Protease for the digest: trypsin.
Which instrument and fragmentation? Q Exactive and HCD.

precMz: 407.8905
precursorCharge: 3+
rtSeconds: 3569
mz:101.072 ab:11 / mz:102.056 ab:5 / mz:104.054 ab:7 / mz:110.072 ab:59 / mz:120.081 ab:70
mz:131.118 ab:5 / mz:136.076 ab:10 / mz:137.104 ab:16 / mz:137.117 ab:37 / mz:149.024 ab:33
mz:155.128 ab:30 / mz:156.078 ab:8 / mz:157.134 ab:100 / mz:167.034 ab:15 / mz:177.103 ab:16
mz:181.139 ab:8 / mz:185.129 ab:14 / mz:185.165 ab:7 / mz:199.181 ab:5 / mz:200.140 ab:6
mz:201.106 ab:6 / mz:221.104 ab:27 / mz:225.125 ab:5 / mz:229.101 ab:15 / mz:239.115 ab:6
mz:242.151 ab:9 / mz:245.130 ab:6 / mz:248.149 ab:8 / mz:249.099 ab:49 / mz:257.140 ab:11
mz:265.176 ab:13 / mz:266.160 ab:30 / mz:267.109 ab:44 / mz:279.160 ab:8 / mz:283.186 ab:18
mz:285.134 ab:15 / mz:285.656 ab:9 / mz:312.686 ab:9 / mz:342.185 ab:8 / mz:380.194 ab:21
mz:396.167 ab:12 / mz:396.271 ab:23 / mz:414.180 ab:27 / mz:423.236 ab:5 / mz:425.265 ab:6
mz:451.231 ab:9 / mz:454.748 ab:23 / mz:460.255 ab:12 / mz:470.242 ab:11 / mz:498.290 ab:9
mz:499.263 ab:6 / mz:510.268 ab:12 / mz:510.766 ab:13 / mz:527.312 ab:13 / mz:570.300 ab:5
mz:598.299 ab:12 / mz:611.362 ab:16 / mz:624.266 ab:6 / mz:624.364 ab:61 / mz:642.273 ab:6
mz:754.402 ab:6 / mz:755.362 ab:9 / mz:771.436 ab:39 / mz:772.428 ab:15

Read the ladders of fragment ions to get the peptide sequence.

The precursor ion (m/z 407.8905, charge 3+) has a neutral mass of 1220.650 Da.

y-ion series, C-terminus onward, starting at 19.018 (water plus a proton):
y1 155.128: +136.110 = K(+8.01)
y2 283.186: +128.058 = Q
y3 396.271: +113.085 = L/I
y4 527.312: +131.041 = M
y5 624.364: +97.052 = P
y6 771.436: +147.072 = F
From the final y ion to the whole peptide (MH+): 450.22 = a gap that this step does not resolve

The b series goes from the N-terminus, and its starting value is a proton (1.007):
b2 185.129: +184.122 = perhaps A + L/I (order unknown)
b4 451.231: +266.102 = perhaps E + H (order unknown)
b5 598.299: +147.068 = F

Sequence with mass gaps: <184.122><266.102>FPMLQK[+8.0142]. Each L may be isoleucine.

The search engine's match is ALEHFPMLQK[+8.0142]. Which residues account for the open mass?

The gap of 184.122 is AL, calculated 184.121.
The gap of 266.102 is EH, calculated 266.102.
The peptide's calculated mass is 1220.647 Da.

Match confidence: very strong, 99%
Peaks accounted for:
* 101.072 = imm(Q)
* 102.056 = imm(E)
* 104.054 = imm(M)
* 110.072 = imm(H)
* 120.081 = imm(F)
* 137.117 = y1-H2O
* 155.128 = y1
* 157.134 = a2
* 185.129 = b2
* 201.106 = internal-PM-CO
* 229.101 = internal-PM
* 239.115 = internal-EH-CO
* 242.151 = internal-LQ
* 245.130 = internal-FP
* 249.099 = internal-EH-H2O
* 257.140 = internal-HF-CO
* 265.176 = y2-H2O
* 266.160 = y2-NH3
* 267.109 = internal-EH
* 283.186 = y2
* 285.134 = internal-HF
* 312.686 = y5++
* 342.185 = internal-PML
* 380.194 = internal-LEH
* 396.167 = internal-EHF-H2O
* 396.271 = y3
* 414.180 = internal-EHF
* 423.236 = a4
* 451.231 = b4
* 454.748 = y7++
* 470.242 = b8++
* 510.268 = y8-H2O++
* 510.766 = y8-H2O++ M+1
* 527.312 = y4
* 598.299 = b5
* 624.364 = y5
* 754.402 = y6-NH3
* 771.436 = y6